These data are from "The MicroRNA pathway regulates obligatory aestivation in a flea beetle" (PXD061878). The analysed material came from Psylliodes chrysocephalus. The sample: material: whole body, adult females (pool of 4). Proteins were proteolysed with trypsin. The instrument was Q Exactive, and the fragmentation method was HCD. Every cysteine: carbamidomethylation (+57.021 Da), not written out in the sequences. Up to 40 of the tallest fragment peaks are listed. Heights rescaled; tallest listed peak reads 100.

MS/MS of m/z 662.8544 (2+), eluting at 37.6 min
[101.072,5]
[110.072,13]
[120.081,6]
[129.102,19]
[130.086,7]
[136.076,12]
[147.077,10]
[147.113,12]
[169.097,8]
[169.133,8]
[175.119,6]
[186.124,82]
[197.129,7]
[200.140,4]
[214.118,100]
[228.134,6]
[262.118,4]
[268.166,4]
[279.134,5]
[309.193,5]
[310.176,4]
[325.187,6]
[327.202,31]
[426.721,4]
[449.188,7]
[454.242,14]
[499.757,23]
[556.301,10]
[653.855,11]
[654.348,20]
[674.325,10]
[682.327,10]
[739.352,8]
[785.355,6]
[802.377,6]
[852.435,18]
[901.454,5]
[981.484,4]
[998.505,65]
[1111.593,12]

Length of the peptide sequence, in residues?
Its length is 12 residues.

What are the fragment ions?
147.08 y1 +Q; 454.24 y4 +HGI; 674.33 y6 +GY; 802.38 y7 +Q; 901.45 y8 +V; 998.51 y9 +P; 499.76 y9^2; 1111.59 y10 +L; 556.30 y10^2; 214.12 b2 +NV; 327.20 b3 +L; 785.36 y7-NH3; 981.48 y9-NH3; 309.19 b3-H2O; 310.18 b3-NH3; 186.12 a2; 653.86 precursor-H2O^2; 654.35 precursor-NH3^2; 169.13 internal PV-CO; 197.13 internal PV; 200.14 internal VQ-CO; 228.13 internal VQ; 325.19 internal PVQ; 682.33 internal PVQGYH; 101.07 immonium Q; 110.07 immonium H; 136.08 immonium Y

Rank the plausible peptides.
1. NVLPVQGYHGIQ [confident, 99%]

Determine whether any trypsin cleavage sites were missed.
No site was missed.

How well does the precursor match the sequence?
The deviation from the calculated m/z of 662.8540 is +0.5 ppm.